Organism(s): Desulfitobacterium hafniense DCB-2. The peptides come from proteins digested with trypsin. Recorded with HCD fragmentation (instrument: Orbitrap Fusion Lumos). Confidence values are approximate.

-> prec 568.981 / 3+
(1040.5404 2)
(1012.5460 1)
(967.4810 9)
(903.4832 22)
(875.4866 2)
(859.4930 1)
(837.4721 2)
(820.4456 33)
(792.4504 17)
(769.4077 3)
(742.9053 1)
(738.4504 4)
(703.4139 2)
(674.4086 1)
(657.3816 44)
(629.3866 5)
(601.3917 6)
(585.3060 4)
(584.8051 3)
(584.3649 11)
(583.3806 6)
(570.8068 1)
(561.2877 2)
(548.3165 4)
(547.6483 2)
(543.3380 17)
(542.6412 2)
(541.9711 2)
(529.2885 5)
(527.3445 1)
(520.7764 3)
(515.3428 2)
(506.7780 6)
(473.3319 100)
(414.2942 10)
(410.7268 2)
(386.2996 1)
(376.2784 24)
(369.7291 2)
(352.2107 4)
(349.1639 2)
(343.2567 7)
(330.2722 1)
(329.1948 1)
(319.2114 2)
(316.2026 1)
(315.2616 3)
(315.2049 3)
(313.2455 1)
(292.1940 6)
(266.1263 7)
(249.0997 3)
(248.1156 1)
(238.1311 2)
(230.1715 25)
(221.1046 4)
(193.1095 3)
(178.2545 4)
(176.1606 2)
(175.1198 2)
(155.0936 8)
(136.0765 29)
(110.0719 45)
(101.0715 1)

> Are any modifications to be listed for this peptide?
Yes - a TMT 6/10/11-plex tag on the N-terminus, deamidation on Q3, oxidation on M6 and a TMT 6/10/11-plex tag on K10.

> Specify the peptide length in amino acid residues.
10 amino acid residues.

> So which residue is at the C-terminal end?
Lysine (K)

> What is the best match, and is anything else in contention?
[TMT6plex]-LAQ[Deamidated]NYM[Oxidation]HQPK[TMT6plex] - 95%

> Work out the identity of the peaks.
473.3319,y2
110.0719,H immonium
657.3816,b4
820.4456,b5
136.0765,Y immonium
230.1715,tag ion
376.2784,y1
903.4832,b6-CH4SO
792.4504,a5
543.3380,b3
584.3649,y3-NH3
414.2942,b2
967.4810,b6
266.1263,int HQ
343.2567,b1
583.3806,y3-H2O
601.3917,y3
629.3866,a4
738.4504,y4
315.2616,a1
547.6483,precursor-CH4SO+++
369.7291,y4++
238.1311,int HQ-CO
515.3428,a3
1040.5404,b7-CH4SO
101.0715,Q immonium
386.2996,a2

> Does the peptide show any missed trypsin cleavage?
No site was missed.

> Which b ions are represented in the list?
b1, b2, b3, b4, b5 and b6.

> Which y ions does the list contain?
y1, y2, y3 and y4.